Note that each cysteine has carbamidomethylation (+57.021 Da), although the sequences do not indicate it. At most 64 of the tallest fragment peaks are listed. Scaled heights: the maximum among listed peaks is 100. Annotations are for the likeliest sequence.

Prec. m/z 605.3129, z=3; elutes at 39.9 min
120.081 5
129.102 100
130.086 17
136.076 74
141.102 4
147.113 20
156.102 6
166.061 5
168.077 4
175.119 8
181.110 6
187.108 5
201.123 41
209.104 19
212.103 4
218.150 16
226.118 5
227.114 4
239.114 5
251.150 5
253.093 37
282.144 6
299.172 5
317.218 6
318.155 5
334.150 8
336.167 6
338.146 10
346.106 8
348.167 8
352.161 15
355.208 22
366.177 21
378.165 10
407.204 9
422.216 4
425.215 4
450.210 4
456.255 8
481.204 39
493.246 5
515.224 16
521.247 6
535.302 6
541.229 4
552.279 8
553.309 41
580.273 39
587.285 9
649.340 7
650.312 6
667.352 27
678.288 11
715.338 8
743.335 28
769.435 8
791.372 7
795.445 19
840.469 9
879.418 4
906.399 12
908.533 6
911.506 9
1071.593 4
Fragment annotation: 147.113: y1 | 218.150: y2 | 355.208: y3 | 456.255: y4 | 553.309: y5 | 667.352: y6 | 795.445: y7 | 908.533: y8 | 1071.593: y9 | 366.177: b3 | 481.204: b4 | 580.273: b5 | 743.335: b6 | 906.399: b7 | 129.102: y1-H2O | 130.086: y1-NH3 | 535.302: y5-H2O | 649.340: y6-H2O | 348.167: b3-H2O | 201.123: a2 | 552.279: a5 | 715.338: a6 | 181.110: int HA-CO | 209.104: int HA | 212.103: int NP | 239.114: int TH | 251.150: int IH | 253.093: int HD | 318.155: int PTH-H2O | 336.167: int PTH | 352.161: int HDV | 378.165: int DVY | 407.204: int PTHA | 450.210: int NPTH | 515.224: int HDVY | 541.229: int DVYY | 136.076: imm. Y
Candidate peptides: {"DIHDVYYIKNPTHAK": "99%"}
PTMs: none
Theoretical neutral mass: 1812.9159 Da
Mass error: +0.5 ppm
Bonds covered: 12 of 14
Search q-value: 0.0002
Protein match: phenylalanine--tRNA ligase (pheS, Q73RH9)
Protein positions: 304-318
Residues whose order the peaks leave open: D1-H3

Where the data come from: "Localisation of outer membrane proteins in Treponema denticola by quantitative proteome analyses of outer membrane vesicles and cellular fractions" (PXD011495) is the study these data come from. The biological material was derived from Treponema denticola ATCC 35405. The sample: strain: ATCC 35405. The peptides come from proteins digested with trypsin. Instrument = Q Exactive.